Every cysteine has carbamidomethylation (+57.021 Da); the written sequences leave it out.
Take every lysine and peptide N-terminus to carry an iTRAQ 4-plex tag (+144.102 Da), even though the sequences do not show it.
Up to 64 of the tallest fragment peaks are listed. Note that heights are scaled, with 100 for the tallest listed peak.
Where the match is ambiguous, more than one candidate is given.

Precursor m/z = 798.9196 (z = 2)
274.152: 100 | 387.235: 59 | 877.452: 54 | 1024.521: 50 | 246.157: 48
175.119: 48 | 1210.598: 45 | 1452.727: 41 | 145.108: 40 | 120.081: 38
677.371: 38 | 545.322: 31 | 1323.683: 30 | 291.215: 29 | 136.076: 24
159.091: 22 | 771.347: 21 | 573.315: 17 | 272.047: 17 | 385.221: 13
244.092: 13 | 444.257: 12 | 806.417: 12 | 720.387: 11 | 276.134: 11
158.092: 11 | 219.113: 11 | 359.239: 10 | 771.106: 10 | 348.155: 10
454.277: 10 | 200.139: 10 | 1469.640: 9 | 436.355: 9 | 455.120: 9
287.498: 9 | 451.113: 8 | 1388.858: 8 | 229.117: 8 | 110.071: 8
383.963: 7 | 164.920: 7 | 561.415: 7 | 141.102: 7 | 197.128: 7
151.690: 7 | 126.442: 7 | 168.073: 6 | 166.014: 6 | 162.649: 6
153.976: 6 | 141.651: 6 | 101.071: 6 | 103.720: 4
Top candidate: ELWFAEFQNLR
Est. probability: 0.99
Modifications: only the fixed ones
Formula: C73[13C]3H109N18[15N]O19
Theoretical neutral mass: 1595.8218 Da
Mass error: +1.8 ppm
Cleavages seen: 7 of 10
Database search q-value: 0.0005
From protein: Dynein axonemal heavy chain 3 (Dnah3, Q8BW94)
Species: Mus musculus
Ion assignments: 175.12 y(1) | 677.37 y(5) | 806.42 y(6) | 877.45 y(7) | 1024.52 y(8) | 1210.60 y(9) | 1323.68 y(10) | 274.15 b(1) | 387.24 b(2) | 573.32 b(3) | 720.39 b(4) | 158.09 y(1)-NH3 | 385.22 y(3)-NH3 | 246.16 a(1) | 359.24 a(2) | 545.32 a(3) | 219.11 internal FA | 276.13 internal FQ | 348.16 internal FAE | 101.07 immonium Q | 120.08 immonium F | 159.09 immonium W | 145.11 cleaved tag

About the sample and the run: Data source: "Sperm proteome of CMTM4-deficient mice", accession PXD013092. Taxonomy: Mus musculus. Pooled sperm proteins reduced with DTT, alkylated with iodoacetamide, trypsin digested overnight, iTRAQ labelled; analysed on a Q Exactive. Sample conditions: material: sperm; itraq mix: Cmtm4 knockout and wild type. The proteins were cleaved with trypsin. Spectrometer: Q Exactive.